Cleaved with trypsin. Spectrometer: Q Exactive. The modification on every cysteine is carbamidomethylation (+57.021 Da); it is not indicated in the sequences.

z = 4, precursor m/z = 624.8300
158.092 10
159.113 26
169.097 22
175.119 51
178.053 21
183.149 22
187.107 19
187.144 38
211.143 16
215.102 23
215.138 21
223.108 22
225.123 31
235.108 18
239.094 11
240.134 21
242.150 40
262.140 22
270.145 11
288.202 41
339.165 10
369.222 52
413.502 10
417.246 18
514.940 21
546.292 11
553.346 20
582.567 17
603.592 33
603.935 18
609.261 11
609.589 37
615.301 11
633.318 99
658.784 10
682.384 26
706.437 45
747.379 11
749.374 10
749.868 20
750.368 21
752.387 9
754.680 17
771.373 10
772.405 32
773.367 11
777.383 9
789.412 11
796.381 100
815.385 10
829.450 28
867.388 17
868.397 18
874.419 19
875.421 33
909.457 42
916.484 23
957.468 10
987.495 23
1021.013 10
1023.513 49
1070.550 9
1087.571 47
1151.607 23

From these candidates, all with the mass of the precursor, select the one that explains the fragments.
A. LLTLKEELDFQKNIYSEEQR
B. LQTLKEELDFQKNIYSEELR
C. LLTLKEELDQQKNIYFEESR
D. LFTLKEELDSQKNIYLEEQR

B, namely LQTLKEELDFQKNIYSEELR.

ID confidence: 99%
Peaks accounted for:
y6	796.381
y5	633.318
y1	175.119
y8	1023.513
y7	909.457
y2	288.202
b2	242.150
b2-NH3	225.123
y9	1151.607
y3	417.246
y4	546.292
y5-H2O	615.301
y12++	771.373
y1-NH3	158.092
y16++	1021.013
y18+++	752.387